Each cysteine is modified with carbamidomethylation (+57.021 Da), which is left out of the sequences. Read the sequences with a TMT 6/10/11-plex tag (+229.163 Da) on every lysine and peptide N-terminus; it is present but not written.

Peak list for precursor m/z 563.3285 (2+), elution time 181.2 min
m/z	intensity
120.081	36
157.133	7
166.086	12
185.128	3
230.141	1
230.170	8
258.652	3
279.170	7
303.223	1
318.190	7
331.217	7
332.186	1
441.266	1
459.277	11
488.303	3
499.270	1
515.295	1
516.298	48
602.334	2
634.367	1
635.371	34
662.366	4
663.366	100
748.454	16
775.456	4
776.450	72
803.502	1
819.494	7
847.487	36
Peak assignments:
120.081  immonium F
157.133  int(LA-CO)
166.086  y1
185.128  int(LA)
230.170  whole tag
279.170  y2
303.223  a1
331.217  b1
441.266  b2-H2O
459.277  b2
488.303  a3
499.270  b3-NH3
516.298  b3
635.371  a4
663.366  b4
748.454  a5
776.450  b5
819.494  a6
847.487  b6
Top hit: TQGFLALF (confident, 99%)
PTMs: only the fixed ones | Precursor error: -0.7 ppm | Matched intensity: 94% | Backbone bonds with an ion: 7 of 7 | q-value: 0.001 | Protein match: RuvB-like 2 (RUVBL2, Q9Y230) | Position in protein: 254-261 | Specificity: one end was not made by the enzyme

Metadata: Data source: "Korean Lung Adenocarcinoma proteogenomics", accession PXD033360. The sample derives from Homo sapiens. Experimental condition: material: lung tissue; clinical group: never-smoker lung adenocarcinoma without EGFR or ALK alteration; extract: tryptic peptides, high-pH reversed-phase fraction, global proteome; fraction: 23. The proteins had been digested by trypsin. Spectra were acquired by HCD fragmentation; the instrument was Q Exactive.